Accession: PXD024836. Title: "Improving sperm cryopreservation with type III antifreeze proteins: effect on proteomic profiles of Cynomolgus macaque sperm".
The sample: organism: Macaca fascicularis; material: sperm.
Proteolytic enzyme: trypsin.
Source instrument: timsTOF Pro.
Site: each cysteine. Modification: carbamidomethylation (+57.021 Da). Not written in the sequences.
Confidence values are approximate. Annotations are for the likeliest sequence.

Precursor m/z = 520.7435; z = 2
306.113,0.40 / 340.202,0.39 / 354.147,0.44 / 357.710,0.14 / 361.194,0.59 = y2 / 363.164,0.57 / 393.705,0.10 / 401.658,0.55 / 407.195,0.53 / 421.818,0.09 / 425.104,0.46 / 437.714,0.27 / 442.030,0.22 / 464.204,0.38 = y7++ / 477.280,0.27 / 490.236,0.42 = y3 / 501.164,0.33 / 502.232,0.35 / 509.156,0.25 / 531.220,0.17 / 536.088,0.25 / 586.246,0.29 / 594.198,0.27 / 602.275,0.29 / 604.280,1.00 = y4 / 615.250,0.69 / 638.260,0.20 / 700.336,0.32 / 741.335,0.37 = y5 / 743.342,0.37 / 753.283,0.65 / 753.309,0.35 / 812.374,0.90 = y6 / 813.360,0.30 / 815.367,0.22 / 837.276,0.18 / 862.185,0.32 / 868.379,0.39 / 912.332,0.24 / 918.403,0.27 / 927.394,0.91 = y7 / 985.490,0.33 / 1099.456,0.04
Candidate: LDAHNEWR
Probability correct: 0.99
Mods: none
Elemental formula: C45H65N15O14
Calculated monoisotopic mass: 1039.4835 Da
Mass error: -10.7 ppm
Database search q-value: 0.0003
Order taken from the database: W7-R8